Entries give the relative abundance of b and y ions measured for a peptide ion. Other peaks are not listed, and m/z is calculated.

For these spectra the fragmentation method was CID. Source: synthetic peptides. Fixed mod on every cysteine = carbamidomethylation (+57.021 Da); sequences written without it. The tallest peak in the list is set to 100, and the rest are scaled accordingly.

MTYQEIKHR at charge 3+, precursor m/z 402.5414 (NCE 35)
537.788 : 100 (y8++)
487.264 : 71 (y7++)
277.182 : 7 (y4++)
233.095 : 6 (b2)
312.178 : 3 (y2)
175.119 : 1 (y1)
516.253 : 1 (b8++)

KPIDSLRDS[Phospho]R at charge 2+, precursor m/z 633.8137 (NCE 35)
925.510 : 100 (b8)
521.240 : 65 (y8++)
342.117 : 57 (y2)
813.361 : 54 (y6)
454.266 : 52 (b4)
569.766 : 51 (y9++)
613.245 : 18 (y4)
928.388 : 12 (y7)
226.155 : 10 (b2)
810.483 : 8 (b7)
1041.472 : 8 (y8)
541.298 : 7 (b5)
339.239 : 5 (b3)
457.144 : 4 (y3)
463.259 : 4 (b8++)
407.184 : 3 (y6++)
464.698 : 3 (y7++)
726.329 : 3 (y5)
1092.509 : 3 (b9)
654.382 : 2 (b6)
327.695 : 1 (b6++)
1138.525 : 1 (y9)

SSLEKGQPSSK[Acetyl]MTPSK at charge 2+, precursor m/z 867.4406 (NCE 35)
1004.508 : 100 (y9)
1189.588 : 69 (y11)
730.373 : 42 (b7)
1403.683 : 20 (b13)
659.345 : 19 (y12++)
331.198 : 13 (y3)
417.198 : 9 (b4)
1317.683 : 8 (y12)
1132.567 : 7 (y10)
1302.636 : 7 (b12)
723.867 : 6 (y13++)
780.409 : 6 (y14++)
1171.595 : 6 (b11)
432.245 : 5 (y4)
602.314 : 5 (b6)
545.293 : 4 (b5)
563.286 : 4 (y5)
702.345 : 4 (b13++)
733.391 : 3 (y6)
794.388 : 3 (b15++)
820.423 : 3 (y7)
827.426 : 3 (b8)
907.455 : 3 (y8)
914.458 : 3 (b9)
1001.490 : 3 (b10)
566.787 : 2 (y10++)
1446.726 : 2 (y13)
288.155 : 1 (b3)
414.217 : 1 (b8++)

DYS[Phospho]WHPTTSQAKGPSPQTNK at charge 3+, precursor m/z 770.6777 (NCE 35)
839.929 : 100 (y16++)
828.421 : 79 (y8)
932.969 : 74 (y17++)
672.349 : 44 (y13++)
677.759 : 44 (b11++)
722.873 : 38 (y14++)
587.315 : 24 (y5)
534.695 : 18 (b8++)
741.806 : 18 (b12++)
514.280 : 15 (y10++)
956.516 : 15 (y9)
1027.553 : 15 (y10)
674.347 : 12 (y6)
1016.468 : 12 (y18++)
414.714 : 9 (y8++)
446.096 : 9 (b3)
478.762 : 9 (y9++)
632.175 : 9 (b4)
642.240 : 9 (b10++)
1025.439 : 9 (b18++)
1082.460 : 9 (b19++)
1354.510 : 9 (b11)
279.098 : 6 (b2)
362.203 : 6 (y3)
484.171 : 6 (b7++)
578.211 : 6 (b9++)
621.826 : 6 (y12++)
910.886 : 6 (b16++)
967.335 : 6 (b7)
261.156 : 3 (y2)
385.121 : 3 (b5++)
490.262 : 3 (y4)
818.843 : 3 (b14++)
862.359 : 3 (b15++)
974.915 : 3 (b17++)
1283.473 : 3 (b10)

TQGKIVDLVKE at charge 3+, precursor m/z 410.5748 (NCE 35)
500.806 : 100 (y9++)
603.335 : 25 (y5)
230.114 : 22 (b2)
375.224 : 14 (y3)
488.308 : 13 (y4)
564.835 : 12 (y10++)
371.708 : 11 (b7++)
314.195 : 10 (b6++)
528.314 : 6 (b5)
276.155 : 5 (y2)
815.487 : 5 (y7)
148.060 : 4 (y1)
472.295 : 4 (y8++)
702.403 : 4 (y6)
428.250 : 3 (b8++)
541.832 : 3 (b10++)
627.382 : 3 (b6)
954.562 : 3 (b9)
244.658 : 2 (y4++)
302.171 : 2 (y5++)
351.705 : 2 (y6++)
477.785 : 2 (b9++)
742.409 : 2 (b7)
415.230 : 1 (b4)

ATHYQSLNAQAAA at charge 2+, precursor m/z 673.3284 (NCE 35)
628.805 : 100 (b12++)
593.286 : 40 (b11++)
1114.528 : 12 (b10)
557.767 : 11 (b10++)
601.273 : 6 (b5)
801.389 : 6 (b7)
986.469 : 6 (b9)
915.432 : 5 (b8)
545.268 : 4 (y6)
637.810 : 3 (y12++)
1185.565 : 3 (b11)
360.188 : 2 (y4)
431.225 : 2 (y5)
658.352 : 2 (y7)
745.384 : 2 (y8)
232.129 : 1 (y3)
473.214 : 1 (b4)
493.738 : 1 (b9++)

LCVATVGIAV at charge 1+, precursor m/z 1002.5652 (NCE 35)
814.449 : 100 (b8)
885.486 : 82 (b9)
644.344 : 41 (b6)
701.365 : 21 (b7)
559.345 : 12 (y6)
630.382 : 6 (y7)
444.228 : 3 (b4)
458.297 : 3 (y5)
545.275 : 3 (b5)
729.451 : 3 (y8)

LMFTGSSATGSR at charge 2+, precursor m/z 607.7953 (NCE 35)
970.459 : 100 (y10)
485.733 : 84 (y10++)
722.343 : 84 (y8)
823.390 : 76 (y9)
665.321 : 30 (y7)
578.289 : 28 (y6)
420.220 : 26 (y4)
245.132 : 23 (b2)
491.257 : 23 (y5)
493.248 : 22 (b4)
551.253 : 17 (y11++)
319.172 : 13 (y3)
392.200 : 13 (b3)
550.269 : 13 (b5)
795.371 : 12 (b8)
724.333 : 9 (b7)
637.301 : 7 (b6)
953.440 : 6 (b10)
896.418 : 5 (b9)
262.151 : 3 (y2)
1040.472 : 3 (b11)
1101.499 : 2 (y11)
175.119 : 1 (y1)
361.675 : 1 (y8++)
412.199 : 1 (y9++)

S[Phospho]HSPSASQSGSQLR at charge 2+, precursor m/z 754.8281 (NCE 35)
1117.560 : 100 (y11)
1204.592 : 29 (y12)
862.309 : 27 (b8)
305.065 : 23 (b2)
647.219 : 22 (b6)
392.097 : 20 (b3)
602.799 : 12 (y12++)
559.283 : 9 (y11++)
560.315 : 9 (y5)
775.406 : 9 (y7)
671.329 : 7 (y13++)
933.475 : 7 (y9)
1020.507 : 6 (y10)
1334.537 : 5 (b13)
503.294 : 4 (y4)
416.262 : 2 (y3)
576.181 : 2 (b5)
949.341 : 2 (b9)
1221.453 : 2 (b12)
288.203 : 1 (y2)
489.149 : 1 (b4)
667.772 : 1 (b13++)

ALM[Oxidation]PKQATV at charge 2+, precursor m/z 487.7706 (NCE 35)
643.377 : 100 (y6)
395.710 : 68 (y7++)
429.217 : 46 (b4)
332.164 : 39 (b3)
790.413 : 24 (y7)
756.407 : 15 (b7)
857.455 : 14 (b8)
219.134 : 8 (y2)
185.128 : 7 (b2)
452.252 : 4 (y8++)
685.370 : 3 (b6)
378.707 : 1 (b7++)
418.230 : 1 (y4)

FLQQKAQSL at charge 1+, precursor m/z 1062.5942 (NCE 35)
844.468 : 100 (b7)
931.500 : 86 (b8)
716.409 : 83 (b6)
645.372 : 31 (b5)
517.277 : 27 (b4)
546.325 : 20 (y5)
802.442 : 14 (y7)
674.383 : 11 (y6)
389.218 : 10 (b3)
915.526 : 4 (y8)

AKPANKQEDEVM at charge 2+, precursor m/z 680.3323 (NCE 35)
605.807 : 100 (b11++)
1160.525 : 81 (y10)
580.766 : 76 (y10++)
556.273 : 19 (b10++)
644.814 : 9 (y11++)
982.495 : 8 (b9)
1111.538 : 8 (b10)
200.139 : 7 (b2)
491.751 : 6 (b9++)
867.468 : 6 (b8)
622.239 : 5 (y5)
482.272 : 3 (b5)
493.196 : 3 (y4)
610.367 : 3 (b6)
738.426 : 3 (b7)
878.392 : 3 (y7)
992.435 : 3 (y8)
249.127 : 2 (y2)
750.297 : 2 (y6)
1063.472 : 2 (y9)
1210.606 : 2 (b11)
378.169 : 1 (y3)